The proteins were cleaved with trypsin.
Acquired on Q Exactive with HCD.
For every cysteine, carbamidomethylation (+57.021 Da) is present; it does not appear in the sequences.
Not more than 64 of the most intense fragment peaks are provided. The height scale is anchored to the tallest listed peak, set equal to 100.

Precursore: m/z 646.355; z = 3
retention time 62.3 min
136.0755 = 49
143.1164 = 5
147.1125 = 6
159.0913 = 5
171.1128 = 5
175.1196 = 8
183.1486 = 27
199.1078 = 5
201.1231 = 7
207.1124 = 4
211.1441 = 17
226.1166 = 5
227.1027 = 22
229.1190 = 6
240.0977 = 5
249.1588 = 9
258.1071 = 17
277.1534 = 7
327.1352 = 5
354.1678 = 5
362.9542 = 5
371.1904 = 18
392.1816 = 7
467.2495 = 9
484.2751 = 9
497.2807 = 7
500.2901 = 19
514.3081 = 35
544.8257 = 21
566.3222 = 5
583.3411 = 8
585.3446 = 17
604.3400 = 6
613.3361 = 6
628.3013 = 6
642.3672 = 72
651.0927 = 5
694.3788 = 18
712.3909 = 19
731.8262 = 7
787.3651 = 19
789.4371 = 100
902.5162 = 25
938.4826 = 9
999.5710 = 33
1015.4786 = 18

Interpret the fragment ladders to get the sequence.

For the precursor at m/z 646.355 in charge state 3+, the neutral mass is 1936.043 Da.

Starting from water plus a proton (19.018), the y series reads from the C-terminus:
y1 175.1196: +156.1018 = R
y? 514.3081: +339.1885 = a gap, not read here
y? 585.3446: +71.0365 = A
y? 642.3672: +57.0226 = G
y? 789.4371: +147.0699 = F
y? 902.5162: +113.0791 = L/I
y? 999.5710: +97.0548 = P
Whole peptide (MH+) minus the last y ion: 937.48 = a gap, not read here

b fragments, read from the N-terminus, starting with one proton (1.007):
b2 258.1071: +257.0998 = maybe A + W, or C(+57.02) + P, or E + Q; order not shown
b3 371.1904: +113.0833 = L/I
b4 484.2751: +113.0847 = L/I
b5 583.3411: +99.0660 = V
b6 712.3909: +129.0498 = E
b8 938.4826: +226.0917 = maybe E + P; order not shown

Putting the steps together: <gap 257.0998>LLVE<gap 226.0917>PLFGA<gap 339.1885>R. This is not a full sequence. Mass does not tell L from I, so L stands for either.

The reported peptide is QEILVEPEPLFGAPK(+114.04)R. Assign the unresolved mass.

257.0998: QE, 257.101 by calculation
226.0917: PE, 226.095 by calculation
339.1885: PK(+114.04), 339.191 by calculation
The whole peptide comes to 1936.042 Da, against 1936.043 measured.

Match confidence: very strong, 99%
Peak labels: y1+ (175.1196) | y3+ (514.3081) | y4+ (585.3446) | y5+ (642.3672) | y6+ (789.4371) | y7+ (902.5162) | y8+ (999.5710) | y8++ (500.2901) | y10++ (613.3361) | b2+ (258.1071) | b3+ (371.1904) | b4+ (484.2751) | b5+ (583.3411) | b6+ (712.3909) | b8+ (938.4826) | y3-NH3+ (497.2807) | y10-H2O++ (604.3400) | b2-H2O+ (240.0977) | b3-NH3+ (354.1678) | b4-NH3+ (467.2495) | b5-NH3+ (566.3222) | b6-H2O+ (694.3788) | int(PL-CO) (183.1486) | int(EP-CO) (199.1078) | int(VE-CO) (201.1231) | int(PL) (211.1441) | int(GAP) (226.1166) | int(EP) (227.1027) | int(VE) (229.1190)